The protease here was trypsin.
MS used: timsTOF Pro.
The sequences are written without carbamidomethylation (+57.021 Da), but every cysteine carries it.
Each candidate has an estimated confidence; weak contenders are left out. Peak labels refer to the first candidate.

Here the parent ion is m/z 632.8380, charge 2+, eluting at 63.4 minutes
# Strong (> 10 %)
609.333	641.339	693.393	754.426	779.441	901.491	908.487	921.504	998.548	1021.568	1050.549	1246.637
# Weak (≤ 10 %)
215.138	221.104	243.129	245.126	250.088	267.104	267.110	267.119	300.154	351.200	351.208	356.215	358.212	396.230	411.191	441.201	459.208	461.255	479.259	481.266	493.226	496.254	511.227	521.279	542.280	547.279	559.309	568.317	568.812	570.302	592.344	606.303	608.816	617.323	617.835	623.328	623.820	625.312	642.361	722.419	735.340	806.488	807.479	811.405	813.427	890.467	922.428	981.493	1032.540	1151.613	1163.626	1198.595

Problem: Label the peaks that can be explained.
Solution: {"1050.55": "y9", "693.39": "y6", "921.50": "y8", "1032.54": "y9-18", "459.21": "b4", "479.26": "y4", "592.34": "y5", "215.14": "b2", "441.20": "b4-18", "351.20": "y3", "1163.63": "y10", "806.49": "y7", "461.26": "y8^2"}

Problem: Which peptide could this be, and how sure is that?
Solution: TIEDLTIQFGK, fairly confident
Likely co-fragmented peptide: IEIEGIIYASR/2 at m/z 632.35, with b3 356.22, y4 496.25, b5 542.28, y5 609.33, y6 722.42, y7 779.44, y8 908.49, y9 1021.57